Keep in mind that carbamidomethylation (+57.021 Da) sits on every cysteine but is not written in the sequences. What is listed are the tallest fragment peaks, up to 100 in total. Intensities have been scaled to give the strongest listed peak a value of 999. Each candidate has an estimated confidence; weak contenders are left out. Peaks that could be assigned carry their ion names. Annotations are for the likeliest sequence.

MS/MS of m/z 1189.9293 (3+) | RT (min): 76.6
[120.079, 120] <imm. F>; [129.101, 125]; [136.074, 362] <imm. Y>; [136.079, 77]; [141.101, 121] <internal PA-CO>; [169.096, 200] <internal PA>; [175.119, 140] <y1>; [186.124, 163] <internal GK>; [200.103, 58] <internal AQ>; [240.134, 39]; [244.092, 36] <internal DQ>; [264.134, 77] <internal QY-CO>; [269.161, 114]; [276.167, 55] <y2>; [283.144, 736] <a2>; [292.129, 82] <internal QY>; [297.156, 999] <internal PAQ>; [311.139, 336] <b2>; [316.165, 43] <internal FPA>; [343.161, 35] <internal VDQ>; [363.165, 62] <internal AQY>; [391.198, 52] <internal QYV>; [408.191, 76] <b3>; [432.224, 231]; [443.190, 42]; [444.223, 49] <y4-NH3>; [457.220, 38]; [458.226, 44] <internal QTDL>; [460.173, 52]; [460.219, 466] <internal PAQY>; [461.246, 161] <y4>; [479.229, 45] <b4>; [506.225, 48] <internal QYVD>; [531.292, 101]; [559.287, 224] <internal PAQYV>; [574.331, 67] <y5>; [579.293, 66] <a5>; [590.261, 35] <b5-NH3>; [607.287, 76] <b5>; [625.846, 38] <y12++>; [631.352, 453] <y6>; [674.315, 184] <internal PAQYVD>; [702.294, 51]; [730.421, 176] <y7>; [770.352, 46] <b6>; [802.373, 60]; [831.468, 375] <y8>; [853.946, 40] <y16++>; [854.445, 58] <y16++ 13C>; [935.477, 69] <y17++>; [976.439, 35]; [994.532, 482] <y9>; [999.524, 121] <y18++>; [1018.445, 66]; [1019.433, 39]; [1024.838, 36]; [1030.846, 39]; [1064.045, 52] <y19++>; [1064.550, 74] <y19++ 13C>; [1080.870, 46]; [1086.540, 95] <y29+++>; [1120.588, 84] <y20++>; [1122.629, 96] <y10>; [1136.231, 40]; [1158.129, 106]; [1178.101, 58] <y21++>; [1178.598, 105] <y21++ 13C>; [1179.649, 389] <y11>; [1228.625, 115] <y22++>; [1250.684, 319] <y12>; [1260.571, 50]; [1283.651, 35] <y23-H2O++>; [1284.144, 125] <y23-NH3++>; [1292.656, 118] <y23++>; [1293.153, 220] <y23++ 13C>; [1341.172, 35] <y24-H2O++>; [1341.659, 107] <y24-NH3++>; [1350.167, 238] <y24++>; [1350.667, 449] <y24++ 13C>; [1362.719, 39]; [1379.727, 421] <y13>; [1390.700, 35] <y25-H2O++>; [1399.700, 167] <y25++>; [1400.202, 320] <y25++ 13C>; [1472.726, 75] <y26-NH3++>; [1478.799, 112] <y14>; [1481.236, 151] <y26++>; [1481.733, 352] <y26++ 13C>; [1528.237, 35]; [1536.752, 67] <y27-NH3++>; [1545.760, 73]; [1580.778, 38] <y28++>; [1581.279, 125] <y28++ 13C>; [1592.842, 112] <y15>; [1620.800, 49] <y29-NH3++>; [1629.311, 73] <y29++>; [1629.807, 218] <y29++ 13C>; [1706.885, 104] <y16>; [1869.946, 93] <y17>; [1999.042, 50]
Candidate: YFPAQYVDQTDLEKYNNVEAGKYTVGLGQTR
Confidence in the match: 99%
PTMs: none
Calculated monoisotopic mass: 3566.7318 Da
Mass error: +9.6 ppm
From protein: Hydroxymethylglutaryl-CoA synthase, mitochondrial (HMGCS2, P54868)
Species: Homo sapiens
Neutral mass: 3566.766 Da
Order not shown by the fragments: Y1-F2, G28-Q29

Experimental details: The sample originates from Homo sapiens. Experimental condition: clinical group: histologically normal; time: fetal; material: liver; extract: basic reversed-phase peptide fractionation; method: basic reversed-phase fractionation, LTQ Orbitrap Elite; fraction: 32. Which fragmentation method? HCD.